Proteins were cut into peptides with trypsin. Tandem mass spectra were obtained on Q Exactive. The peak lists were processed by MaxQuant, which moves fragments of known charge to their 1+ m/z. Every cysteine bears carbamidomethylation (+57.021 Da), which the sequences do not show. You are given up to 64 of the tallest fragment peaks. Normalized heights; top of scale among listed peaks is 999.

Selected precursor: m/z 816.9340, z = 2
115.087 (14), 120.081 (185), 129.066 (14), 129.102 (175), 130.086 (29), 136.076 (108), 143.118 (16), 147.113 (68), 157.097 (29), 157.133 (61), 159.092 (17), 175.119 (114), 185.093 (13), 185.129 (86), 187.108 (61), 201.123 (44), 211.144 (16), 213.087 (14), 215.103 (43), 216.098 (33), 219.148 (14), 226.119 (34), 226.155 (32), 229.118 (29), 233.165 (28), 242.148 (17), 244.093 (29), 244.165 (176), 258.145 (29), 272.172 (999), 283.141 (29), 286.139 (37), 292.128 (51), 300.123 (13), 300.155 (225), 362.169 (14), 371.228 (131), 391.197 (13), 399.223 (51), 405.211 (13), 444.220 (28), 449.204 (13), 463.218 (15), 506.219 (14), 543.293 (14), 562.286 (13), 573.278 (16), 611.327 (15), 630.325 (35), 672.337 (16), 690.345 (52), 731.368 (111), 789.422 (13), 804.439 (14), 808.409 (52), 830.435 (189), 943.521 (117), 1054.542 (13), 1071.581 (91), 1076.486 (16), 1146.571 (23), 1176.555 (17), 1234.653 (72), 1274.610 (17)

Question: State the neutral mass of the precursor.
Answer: Mass (neutral) 1631.853 Da, computed as (m/z − 1.00728) × 2.

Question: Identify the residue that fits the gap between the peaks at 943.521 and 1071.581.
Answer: The separation is 128.060, consistent with glutamine (Q) at residue mass 128.059.

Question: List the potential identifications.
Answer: LADVYQIVTSVGDPR
Estimated probability: 0.99

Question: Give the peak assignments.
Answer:
129.102  int VG-CO
136.076  immonium Y
157.097  int VG
157.133  a2
175.119  y1
185.093  int DP-CO
185.129  b2
187.108  int SV
201.123  int VT
213.087  int DP
215.103  int DV
242.148  int QI
272.172  y2
286.139  int ADV
292.128  int YQ
300.155  b3
371.228  a4
391.197  int VYQ
399.223  b4
405.211  int YQI
444.220  y4
449.204  int ADVY
543.293  y5
562.286  b5
630.325  y6
672.337  b6-H2O
690.345  b6
731.368  y7
830.435  y8
943.521  y9
1071.581  y10
1234.653  y11

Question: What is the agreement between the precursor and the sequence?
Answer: By calculation the m/z is 816.9332, which means an error of +1.0 ppm.